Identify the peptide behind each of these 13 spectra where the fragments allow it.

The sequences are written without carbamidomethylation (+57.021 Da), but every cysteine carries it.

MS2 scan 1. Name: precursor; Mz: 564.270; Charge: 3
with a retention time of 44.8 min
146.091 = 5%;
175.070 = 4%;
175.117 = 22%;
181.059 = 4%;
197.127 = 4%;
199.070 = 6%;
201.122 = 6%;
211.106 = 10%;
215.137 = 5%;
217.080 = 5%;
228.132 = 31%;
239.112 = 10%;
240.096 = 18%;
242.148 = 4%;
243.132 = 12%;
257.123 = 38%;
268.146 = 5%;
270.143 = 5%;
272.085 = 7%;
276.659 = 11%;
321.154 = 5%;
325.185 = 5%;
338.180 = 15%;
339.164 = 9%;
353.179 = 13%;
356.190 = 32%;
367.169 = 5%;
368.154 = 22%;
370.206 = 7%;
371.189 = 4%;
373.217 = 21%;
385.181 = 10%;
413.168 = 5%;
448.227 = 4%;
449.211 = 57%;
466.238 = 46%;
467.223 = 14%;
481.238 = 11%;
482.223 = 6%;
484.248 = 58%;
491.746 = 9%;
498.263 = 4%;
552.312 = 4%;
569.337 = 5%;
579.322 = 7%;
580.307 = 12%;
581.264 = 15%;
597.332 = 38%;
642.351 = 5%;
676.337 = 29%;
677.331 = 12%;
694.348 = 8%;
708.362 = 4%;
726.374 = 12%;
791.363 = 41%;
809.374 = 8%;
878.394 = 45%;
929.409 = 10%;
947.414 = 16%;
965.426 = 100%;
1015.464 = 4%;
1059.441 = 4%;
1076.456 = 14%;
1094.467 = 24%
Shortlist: {"VQQQLESSD[Dehydrated]LDQYR": "weak", "VQQQLESS[Dehydrated]DLDQYR": "very weak"}
Annotation (top candidate): 175.07 int(SS); 175.12 y1; 199.07 int(ES-H2O); 211.11 b2-NH3; 215.14 int(LE-CO); 217.08 int(ES); 228.13 b2; 242.15 int(QL); 243.13 int(LE); 257.12 int(QQ); 272.09 int(SSD[Dehydrated]); 321.15 y2-NH3; 338.18 y2; 339.16 b3-NH3; 353.18 int(QLE-H2O); 356.19 b3; 370.21 int(QQL); 371.19 int(QLE); 385.18 int(QQQ); 448.23 y3-H2O; 449.21 y3-NH3; 466.24 y3; 467.22 b4-NH3; 484.25 b4; 498.26 int(QQQL); 569.34 a5; 579.32 b5-H2O; 580.31 b5-NH3; 581.26 y4; 597.33 b5; 676.34 y5-H2O; 694.35 y5; 708.36 b6-H2O; 726.37 b6; 791.36 y6; 878.39 y7; 947.41 y8-H2O; 965.43 y8; 1076.46 y9-H2O; 1094.47 y9

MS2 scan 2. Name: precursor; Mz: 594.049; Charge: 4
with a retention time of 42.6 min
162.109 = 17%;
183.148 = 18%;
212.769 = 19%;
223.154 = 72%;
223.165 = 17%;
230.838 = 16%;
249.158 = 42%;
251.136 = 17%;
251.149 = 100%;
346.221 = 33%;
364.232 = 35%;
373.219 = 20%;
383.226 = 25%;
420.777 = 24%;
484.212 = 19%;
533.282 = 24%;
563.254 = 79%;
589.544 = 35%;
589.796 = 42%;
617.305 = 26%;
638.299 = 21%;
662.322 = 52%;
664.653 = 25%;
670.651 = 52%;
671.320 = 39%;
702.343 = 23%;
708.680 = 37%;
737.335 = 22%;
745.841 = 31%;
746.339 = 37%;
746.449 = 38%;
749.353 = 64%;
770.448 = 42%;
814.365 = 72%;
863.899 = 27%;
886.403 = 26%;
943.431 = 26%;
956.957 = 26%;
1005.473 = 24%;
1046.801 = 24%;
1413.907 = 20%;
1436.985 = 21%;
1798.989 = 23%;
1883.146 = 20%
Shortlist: {"HLLPSVVHYQQQGHSVGYD[Dehydrated]AR": "strong"}
Annotation: 223.15 a2; 251.15 b2; 346.22 b3-H2O; 364.23 b3; 383.23 int(PSVV); 563.25 y5; 589.54 parent-H2O(4+); 589.80 parent-NH3(4+); 638.30 y17(3+); 662.32 y6; 670.65 y18(3+); 745.84 y13(2+); 746.34 y13(2+) iso1; 746.45 b7; 749.35 y7; 814.37 y14(2+); 863.90 y15(2+); 886.40 y8; 943.43 y9; 956.96 y17(2+); 1005.47 y18(2+)

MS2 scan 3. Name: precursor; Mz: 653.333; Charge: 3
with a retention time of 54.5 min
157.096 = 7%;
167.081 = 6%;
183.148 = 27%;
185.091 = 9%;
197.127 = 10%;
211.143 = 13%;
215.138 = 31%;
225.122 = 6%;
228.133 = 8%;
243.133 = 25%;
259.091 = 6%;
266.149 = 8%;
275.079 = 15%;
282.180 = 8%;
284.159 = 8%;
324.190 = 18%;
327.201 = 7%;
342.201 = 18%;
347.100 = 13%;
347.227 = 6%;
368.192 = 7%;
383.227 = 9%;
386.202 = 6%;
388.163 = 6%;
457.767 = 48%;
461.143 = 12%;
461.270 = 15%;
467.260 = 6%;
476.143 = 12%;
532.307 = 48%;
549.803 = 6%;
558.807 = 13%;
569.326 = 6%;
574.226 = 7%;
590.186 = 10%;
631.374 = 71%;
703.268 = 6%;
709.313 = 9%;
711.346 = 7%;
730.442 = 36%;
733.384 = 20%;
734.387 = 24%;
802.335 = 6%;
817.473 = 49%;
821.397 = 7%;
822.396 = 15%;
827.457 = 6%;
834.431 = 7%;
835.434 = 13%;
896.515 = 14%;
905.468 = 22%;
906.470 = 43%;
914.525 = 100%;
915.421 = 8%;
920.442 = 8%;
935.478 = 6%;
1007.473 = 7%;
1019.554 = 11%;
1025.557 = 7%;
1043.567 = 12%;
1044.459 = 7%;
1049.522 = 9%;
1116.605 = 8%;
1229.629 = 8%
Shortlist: {"Q[Deamidated]IVLNCGEEPSVVANTVK": "very strong"}
Annotation: 157.10 int(PS-CO); 167.08 int(PS-H2O); 185.09 int(PS); 215.14 a2; 225.12 b2-H2O; 228.13 int(LN); 243.13 b2; 259.09 int(EE); 266.15 int(PSV-H2O); 275.08 int(NC); 284.16 int(PSV); 324.19 b3-H2O; 327.20 int(VLN); 342.20 b3; 347.10 int(CGE); 347.23 y3; 383.23 int(PSVV); 386.20 int(VANT); 388.16 int(LNC); 457.77 y9(2+); 461.14 int(NCGE); 461.27 y4; 476.14 int(CGEE); 532.31 y5; 569.33 b5; 631.37 y6; 711.35 b6-H2O; 730.44 y7; 817.47 y8; 896.52 y9-H2O; 914.53 y9; 915.42 b8; 1025.56 y10-H2O; 1043.57 y10; 1044.46 b9; 1229.63 y12

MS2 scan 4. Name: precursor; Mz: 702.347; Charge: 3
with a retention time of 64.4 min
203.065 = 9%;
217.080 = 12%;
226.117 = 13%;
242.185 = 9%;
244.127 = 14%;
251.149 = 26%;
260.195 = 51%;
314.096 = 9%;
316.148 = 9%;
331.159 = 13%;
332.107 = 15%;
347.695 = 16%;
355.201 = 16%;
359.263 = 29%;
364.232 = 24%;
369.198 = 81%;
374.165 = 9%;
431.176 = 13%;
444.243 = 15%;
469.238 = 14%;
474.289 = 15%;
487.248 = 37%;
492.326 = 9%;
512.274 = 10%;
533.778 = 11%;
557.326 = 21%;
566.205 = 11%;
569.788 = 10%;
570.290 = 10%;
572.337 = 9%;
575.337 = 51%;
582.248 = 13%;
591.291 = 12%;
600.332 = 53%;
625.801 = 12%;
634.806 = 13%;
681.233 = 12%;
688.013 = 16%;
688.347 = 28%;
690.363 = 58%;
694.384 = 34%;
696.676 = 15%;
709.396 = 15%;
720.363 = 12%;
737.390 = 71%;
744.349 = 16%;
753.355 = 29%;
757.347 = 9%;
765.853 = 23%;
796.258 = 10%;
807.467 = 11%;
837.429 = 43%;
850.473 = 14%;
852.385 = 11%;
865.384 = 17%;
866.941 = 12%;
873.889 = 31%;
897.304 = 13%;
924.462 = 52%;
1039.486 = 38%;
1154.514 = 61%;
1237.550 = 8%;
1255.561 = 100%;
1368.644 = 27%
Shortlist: {"[Carbamyl]-SDKIIHLTDDSFDTDVLK": "weak"}
Annotation: 203.07 int(DS); 217.08 int(TD); 242.19 y2-H2O; 244.13 b4(2+); 251.15 int(IH); 260.20 y2; 314.10 int(TDD-H2O); 316.15 int(TDV); 332.11 int(TDD); 359.26 y3; 364.23 int(IIH); 369.20 b6(2+); 374.17 b3; 431.18 int(DTDV); 469.24 b4-H2O; 474.29 y4; 487.25 b4; 492.33 int(KIIH); 533.78 b9(2+); 557.33 y5-H2O; 572.34 a5; 575.34 y5; 591.29 b10(2+); 600.33 b5; 625.80 b11-H2O(2+); 634.81 b11(2+); 690.36 y6; 696.68 parent-NH3(3+); 709.40 a6; 720.36 b6-NH3; 737.39 b6; 744.35 y13-H2O(2+); 753.36 y13(2+); 757.35 b13-NH3(2+); 765.85 b13(2+); 837.43 y7; 850.47 b7; 865.38 b15-NH3(2+); 873.89 b15(2+); 924.46 y8; 1039.49 y9; 1154.51 y10; 1237.55 y11-H2O; 1255.56 y11; 1368.64 y12

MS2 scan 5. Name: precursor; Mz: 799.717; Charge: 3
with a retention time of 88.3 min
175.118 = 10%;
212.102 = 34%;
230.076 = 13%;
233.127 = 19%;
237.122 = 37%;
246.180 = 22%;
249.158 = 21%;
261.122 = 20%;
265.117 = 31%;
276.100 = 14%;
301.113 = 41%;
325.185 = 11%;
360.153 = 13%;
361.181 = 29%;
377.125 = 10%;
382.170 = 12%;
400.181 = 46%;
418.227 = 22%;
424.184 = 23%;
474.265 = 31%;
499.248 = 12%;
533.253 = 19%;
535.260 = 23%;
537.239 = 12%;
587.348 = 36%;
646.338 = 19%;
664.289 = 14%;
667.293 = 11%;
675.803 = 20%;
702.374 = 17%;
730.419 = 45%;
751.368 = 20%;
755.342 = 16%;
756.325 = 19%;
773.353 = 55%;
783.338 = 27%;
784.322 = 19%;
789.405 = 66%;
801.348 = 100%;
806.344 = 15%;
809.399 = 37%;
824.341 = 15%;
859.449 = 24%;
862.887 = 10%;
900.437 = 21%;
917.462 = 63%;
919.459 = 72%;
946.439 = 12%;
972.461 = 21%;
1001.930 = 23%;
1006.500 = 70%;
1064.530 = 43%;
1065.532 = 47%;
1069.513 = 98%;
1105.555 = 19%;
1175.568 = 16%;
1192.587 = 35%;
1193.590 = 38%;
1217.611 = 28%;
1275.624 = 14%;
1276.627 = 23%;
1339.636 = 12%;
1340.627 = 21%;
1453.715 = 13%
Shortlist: {"VDGGAVANNFLM[Oxidation]QFQSDILGT[Formyl]R": "strong"}
Annotation: 175.12 y1; 230.08 int(DGG); 301.11 int(DGGA); 361.18 y3; 382.17 b5-H2O; 400.18 b5; 474.27 y4; 499.25 b6; 587.35 y5; 702.37 y6; 789.41 y7; 900.44 y8-NH3; 917.46 y8; 1064.53 y9; 1065.53 y9 iso1; 1175.57 y10-NH3; 1192.59 y10; 1193.59 y10 iso1; 1275.62 y11-CH4SO

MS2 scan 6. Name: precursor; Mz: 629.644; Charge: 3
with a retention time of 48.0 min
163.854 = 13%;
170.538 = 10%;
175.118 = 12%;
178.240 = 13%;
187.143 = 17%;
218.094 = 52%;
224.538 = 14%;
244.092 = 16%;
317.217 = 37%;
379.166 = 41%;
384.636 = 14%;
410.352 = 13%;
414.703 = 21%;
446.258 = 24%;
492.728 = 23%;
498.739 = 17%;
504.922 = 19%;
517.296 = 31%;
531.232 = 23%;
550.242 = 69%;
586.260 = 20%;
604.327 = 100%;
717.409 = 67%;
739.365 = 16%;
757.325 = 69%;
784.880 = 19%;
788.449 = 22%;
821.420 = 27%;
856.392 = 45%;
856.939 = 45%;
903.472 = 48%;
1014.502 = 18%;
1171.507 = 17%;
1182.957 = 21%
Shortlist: {"[Carbamyl]-MAERPEVQDALSAEGLK": "moderate"}
Annotation: 218.09 a2; 244.09 int(QD); 317.22 y3; 379.17 b6(2+); 446.26 y4; 492.73 b8(2+); 517.30 y5; 531.23 b4; 550.24 b9(2+); 604.33 y6; 717.41 y7; 757.33 b6; 788.45 y8; 821.42 y15(2+); 856.39 b7; 856.94 y16(2+); 903.47 y9; 1014.50 y10-NH3

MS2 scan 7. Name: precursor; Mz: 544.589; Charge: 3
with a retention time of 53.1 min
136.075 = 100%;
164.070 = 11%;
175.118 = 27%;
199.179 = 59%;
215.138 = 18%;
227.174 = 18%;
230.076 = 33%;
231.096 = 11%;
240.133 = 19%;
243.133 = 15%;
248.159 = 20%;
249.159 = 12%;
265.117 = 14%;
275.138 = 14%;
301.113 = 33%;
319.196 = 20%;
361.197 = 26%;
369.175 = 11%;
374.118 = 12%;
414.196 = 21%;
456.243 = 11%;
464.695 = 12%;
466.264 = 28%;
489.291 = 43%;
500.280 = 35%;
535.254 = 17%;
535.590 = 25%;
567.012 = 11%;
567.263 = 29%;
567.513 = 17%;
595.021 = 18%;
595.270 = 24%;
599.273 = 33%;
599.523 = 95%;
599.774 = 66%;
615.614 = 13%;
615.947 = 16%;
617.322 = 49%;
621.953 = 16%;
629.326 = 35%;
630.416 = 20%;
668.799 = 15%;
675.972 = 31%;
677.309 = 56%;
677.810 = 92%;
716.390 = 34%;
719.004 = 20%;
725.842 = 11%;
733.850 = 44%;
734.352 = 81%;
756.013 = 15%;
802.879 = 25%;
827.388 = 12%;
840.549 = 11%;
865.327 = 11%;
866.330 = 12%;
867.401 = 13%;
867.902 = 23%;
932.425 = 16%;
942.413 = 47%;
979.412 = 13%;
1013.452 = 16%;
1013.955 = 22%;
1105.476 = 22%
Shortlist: {"LINDAYDS[Dehydrated]EYFATK": "weak", "LINDAYDSE[Dehydrated]YFATK": "very weak", "LINDAYD[Dehydrated]SEYFATK": "very weak"}
Annotation (top candidate): 136.08 imm(Y); 199.18 a2; 227.17 b2; 248.16 y2; 301.11 int(NDA); 319.20 y3; 414.20 y7(2+); 456.24 b4; 466.26 y4; 629.33 y5; 827.39 y7; 942.41 y8; 1105.48 y9

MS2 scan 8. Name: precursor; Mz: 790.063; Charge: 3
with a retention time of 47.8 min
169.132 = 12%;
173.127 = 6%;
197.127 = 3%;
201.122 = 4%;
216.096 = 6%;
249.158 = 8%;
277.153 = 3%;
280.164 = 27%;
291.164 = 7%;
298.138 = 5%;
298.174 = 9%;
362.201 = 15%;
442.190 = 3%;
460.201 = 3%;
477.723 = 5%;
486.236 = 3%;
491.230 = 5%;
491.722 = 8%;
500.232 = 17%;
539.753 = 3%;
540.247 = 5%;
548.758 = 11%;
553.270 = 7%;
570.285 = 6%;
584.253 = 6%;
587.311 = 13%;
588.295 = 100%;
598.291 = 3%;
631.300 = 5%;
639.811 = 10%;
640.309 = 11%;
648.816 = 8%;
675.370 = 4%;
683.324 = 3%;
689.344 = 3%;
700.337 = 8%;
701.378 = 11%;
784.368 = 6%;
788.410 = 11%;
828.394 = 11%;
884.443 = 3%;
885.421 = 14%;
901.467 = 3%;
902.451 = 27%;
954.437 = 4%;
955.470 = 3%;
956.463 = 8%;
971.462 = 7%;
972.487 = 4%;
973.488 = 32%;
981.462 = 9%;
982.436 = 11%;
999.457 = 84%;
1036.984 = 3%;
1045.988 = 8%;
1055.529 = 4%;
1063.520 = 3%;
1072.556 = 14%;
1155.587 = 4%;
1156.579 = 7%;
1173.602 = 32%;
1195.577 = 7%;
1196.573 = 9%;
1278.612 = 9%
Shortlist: {"SQTVHFQGNPVTVANSIPQ[Deamidated]AGSK": "very strong"}
Annotation: 169.13 int(PV-CO); 173.13 int(TV-CO); 197.13 int(PV); 201.12 int(TV); 216.10 b2; 280.16 int(PVT-H2O); 291.16 y3; 298.14 int(PQ[Deamidated]A); 298.17 int(PVT); 362.20 y4; 442.19 int(PQ[Deamidated]AGS); 491.23 b9-H2O(2+); 491.72 b9-NH3(2+); 500.23 b9(2+); 539.75 b10-H2O(2+); 540.25 b10-NH3(2+); 548.76 b10(2+); 553.27 b5; 570.29 y6-H2O; 587.31 y12(2+); 588.30 y6; 598.29 b11(2+); 639.81 b12-H2O(2+); 640.31 b12-NH3(2+); 648.82 b12(2+); 689.34 b13-H2O(2+); 700.34 b6; 701.38 y7; 788.41 y8; 828.39 b7; 884.44 y9-H2O; 885.42 b8; 902.45 y9; 955.47 y10-H2O; 956.46 y10-NH3; 971.46 a9; 973.49 y10; 982.44 b9-NH3; 999.46 b9; 1055.53 y11-NH3; 1072.56 y11; 1155.59 y12-H2O; 1156.58 y12-NH3; 1173.60 y12; 1195.58 b11; 1196.57 b11 iso1; 1278.61 b12-H2O

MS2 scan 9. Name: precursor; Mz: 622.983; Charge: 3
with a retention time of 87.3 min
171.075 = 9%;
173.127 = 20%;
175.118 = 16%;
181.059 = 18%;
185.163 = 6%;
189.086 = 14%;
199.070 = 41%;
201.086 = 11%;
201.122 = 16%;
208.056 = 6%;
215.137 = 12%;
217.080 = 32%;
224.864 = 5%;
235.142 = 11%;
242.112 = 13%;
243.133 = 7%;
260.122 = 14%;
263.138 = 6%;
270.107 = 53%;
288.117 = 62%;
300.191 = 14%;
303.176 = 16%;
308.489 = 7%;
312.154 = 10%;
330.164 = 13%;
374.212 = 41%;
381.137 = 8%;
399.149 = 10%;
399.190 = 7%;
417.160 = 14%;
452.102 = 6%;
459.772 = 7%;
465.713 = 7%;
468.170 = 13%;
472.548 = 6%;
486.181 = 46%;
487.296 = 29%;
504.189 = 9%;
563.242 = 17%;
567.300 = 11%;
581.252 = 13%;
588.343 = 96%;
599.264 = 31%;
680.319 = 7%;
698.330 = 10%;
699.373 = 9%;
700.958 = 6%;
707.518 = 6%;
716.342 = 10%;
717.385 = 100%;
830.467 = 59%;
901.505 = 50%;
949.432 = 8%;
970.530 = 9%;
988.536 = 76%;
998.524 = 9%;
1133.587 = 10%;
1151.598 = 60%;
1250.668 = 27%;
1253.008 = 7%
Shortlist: {"[Formyl]-STAESIVYSALETLAQR": "moderate", "ST[Formyl]AESIVYSALETLAQR": "very weak", "S[Formyl]TAESIVYSALETLAQR": "very weak"}
Annotation (top candidate): 173.13 int(SI-CO); 175.12 y1; 189.09 a2; 199.07 b2-H2O; 201.09 int(AE); 201.12 int(SI); 215.14 int(TL); 217.08 b2; 235.14 int(VY-CO); 243.13 int(LE); 260.12 a3; 263.14 int(VY); 270.11 b3-H2O; 288.12 b3; 300.19 int(SIV); 303.18 y2; 312.15 int(ESI-H2O); 330.16 int(ESI); 374.21 y3; 399.15 b4-H2O; 417.16 b4; 486.18 b5-H2O; 487.30 y4; 504.19 b5; 567.30 y10-H2O(2+); 588.34 y5; 599.26 b6-H2O; 698.33 b7-H2O; 699.37 y6-H2O; 716.34 b7; 717.39 y6; 830.47 y7; 901.51 y8; 970.53 y9-H2O; 988.54 y9; 1133.59 y10-H2O; 1151.60 y10; 1250.67 y11

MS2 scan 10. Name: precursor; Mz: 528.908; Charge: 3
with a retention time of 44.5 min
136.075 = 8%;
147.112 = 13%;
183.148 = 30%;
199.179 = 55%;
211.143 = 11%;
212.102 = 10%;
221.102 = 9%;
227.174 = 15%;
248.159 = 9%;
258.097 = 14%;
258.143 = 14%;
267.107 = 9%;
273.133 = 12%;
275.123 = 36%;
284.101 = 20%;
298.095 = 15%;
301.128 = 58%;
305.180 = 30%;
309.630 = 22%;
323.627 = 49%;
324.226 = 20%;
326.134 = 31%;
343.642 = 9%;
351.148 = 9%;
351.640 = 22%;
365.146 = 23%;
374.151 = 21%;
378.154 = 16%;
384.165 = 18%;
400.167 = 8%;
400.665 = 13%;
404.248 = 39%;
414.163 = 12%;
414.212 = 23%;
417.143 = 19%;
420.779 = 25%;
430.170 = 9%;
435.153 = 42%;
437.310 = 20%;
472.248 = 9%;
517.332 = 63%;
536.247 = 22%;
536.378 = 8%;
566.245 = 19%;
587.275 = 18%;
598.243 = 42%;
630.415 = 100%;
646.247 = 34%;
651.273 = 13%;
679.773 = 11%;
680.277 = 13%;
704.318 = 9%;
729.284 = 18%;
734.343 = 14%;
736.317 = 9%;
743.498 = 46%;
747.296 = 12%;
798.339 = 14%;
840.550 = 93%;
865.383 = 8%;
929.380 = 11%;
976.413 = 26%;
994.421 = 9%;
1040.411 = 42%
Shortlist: {"IIYHT[Formyl]MFDNM[Oxidation]QK": "strong"}
Annotation: 136.08 imm(Y); 147.11 y1; 199.18 a2; 227.17 b2; 258.14 y2-NH3; 472.25 y4-CH4SO; 536.25 y4; 566.25 y9-CH4SO(2+); 587.28 y5-CH4SO; 598.24 y9(2+); 651.27 y5; 679.77 y10(2+); 680.28 y10(2+) iso1; 704.32 y11-CH4SO(2+); 734.34 y6-CH4SO; 736.32 y11(2+); 798.34 y6; 865.38 y7-CH4SO; 929.38 y7; 994.42 y8-CH4SO; 1040.41 y8-H2O

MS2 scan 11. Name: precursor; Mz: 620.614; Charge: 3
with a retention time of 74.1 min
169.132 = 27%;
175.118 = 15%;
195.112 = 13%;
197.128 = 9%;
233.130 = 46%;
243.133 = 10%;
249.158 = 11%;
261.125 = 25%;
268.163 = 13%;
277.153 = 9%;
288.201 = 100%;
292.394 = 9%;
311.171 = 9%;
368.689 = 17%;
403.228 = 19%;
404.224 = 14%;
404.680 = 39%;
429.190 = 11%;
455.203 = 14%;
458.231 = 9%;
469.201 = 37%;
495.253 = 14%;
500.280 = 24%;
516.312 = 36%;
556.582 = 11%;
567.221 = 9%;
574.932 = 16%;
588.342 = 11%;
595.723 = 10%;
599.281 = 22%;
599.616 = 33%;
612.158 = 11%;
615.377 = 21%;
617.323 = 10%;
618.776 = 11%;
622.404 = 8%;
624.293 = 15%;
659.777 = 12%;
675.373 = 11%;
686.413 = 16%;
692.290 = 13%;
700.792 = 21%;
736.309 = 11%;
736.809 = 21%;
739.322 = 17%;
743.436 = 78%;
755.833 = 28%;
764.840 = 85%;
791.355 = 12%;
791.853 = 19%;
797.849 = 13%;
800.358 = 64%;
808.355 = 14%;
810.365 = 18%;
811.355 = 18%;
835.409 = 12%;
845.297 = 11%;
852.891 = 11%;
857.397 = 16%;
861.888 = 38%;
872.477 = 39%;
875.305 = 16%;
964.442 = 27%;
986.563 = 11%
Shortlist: {"M[Oxidation]IAPILDEIADEYQGK, carrying a calcium ion in place of two protons (+37.947 Da) at an undetermined site": "strong"}
Annotation: 197.13 b2-CH4SO; 233.13 a2; 261.13 b2; 268.16 b3-CH4SO; 495.25 y4; 599.28 parent-CH4SO(3+); 599.62 parent-CH4SO(3+) iso1; 624.29 y5; 659.78 y11(2+); 739.32 y6; 755.83 y13-H2O(2+); 764.84 y13(2+); 791.36 y14-H2O(2+); 791.85 y14-NH3(2+); 800.36 y14(2+); 808.36 b7; 810.37 y7

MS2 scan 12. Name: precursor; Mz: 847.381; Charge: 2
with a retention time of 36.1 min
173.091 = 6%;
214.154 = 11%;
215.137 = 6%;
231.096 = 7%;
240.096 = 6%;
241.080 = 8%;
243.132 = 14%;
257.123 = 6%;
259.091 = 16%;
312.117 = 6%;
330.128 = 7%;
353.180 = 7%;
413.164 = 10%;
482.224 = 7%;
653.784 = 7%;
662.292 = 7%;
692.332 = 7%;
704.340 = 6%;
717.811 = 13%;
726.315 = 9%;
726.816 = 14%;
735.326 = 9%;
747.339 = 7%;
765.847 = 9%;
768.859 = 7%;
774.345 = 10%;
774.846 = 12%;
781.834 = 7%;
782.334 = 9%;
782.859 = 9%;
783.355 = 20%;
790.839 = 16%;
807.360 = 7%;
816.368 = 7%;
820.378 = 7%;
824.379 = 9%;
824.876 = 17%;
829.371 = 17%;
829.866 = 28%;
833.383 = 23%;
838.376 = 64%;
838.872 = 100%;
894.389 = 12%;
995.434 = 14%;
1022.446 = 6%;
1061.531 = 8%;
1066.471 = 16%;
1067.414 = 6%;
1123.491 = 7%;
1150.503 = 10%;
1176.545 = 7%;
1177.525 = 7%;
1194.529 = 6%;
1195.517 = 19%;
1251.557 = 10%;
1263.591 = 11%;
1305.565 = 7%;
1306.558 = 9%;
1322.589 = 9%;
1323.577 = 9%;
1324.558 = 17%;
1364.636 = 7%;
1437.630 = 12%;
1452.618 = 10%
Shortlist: {"QQIEEATSDYD[Dehydrated]REK": "weak", "QQIEEATSDYDRE[Dehydrated]K": "very weak"}
Annotation (top candidate): 173.09 int(AT); 215.14 int(IE-CO); 231.10 int(EE-CO); 240.10 b2-NH3; 241.08 int(EE-H2O); 243.13 int(IE); 257.12 b2; 259.09 int(EE); 312.12 int(EEA-H2O); 330.13 int(EEA); 353.18 b3-NH3; 482.22 b4-NH3; 653.78 y11-H2O(2+); 692.33 y5; 774.85 y13-NH3(2+); 783.36 y13(2+); 807.36 y6; 838.38 parent-H2O(2+); 838.87 parent-NH3(2+); 894.39 y7; 995.43 y8; 1066.47 y9; 1195.52 y10; 1306.56 y11-H2O; 1324.56 y11; 1437.63 y12

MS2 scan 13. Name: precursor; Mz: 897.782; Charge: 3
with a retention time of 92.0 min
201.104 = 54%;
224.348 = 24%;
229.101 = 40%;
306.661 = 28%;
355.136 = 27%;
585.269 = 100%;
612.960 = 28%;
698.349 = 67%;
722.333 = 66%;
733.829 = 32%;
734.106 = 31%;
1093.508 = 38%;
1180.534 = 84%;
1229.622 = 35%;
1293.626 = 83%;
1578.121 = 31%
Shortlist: {"[Delta:H(2)C(2)]-AMLQDIATLTGGTVISEEIGM[Oxidation]ELEK": "very weak"}
Annotation: 201.10 a2; 229.10 b2; 585.27 b5; 698.35 b6; 722.33 y6; 1093.51 y9; 1180.53 y10; 1229.62 y11-CH4SO; 1293.63 y11

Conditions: Peptides were generated by digestion with trypsin. The spectra come from Orbitrap Fusion Lumos, and fragmentation was by HCD.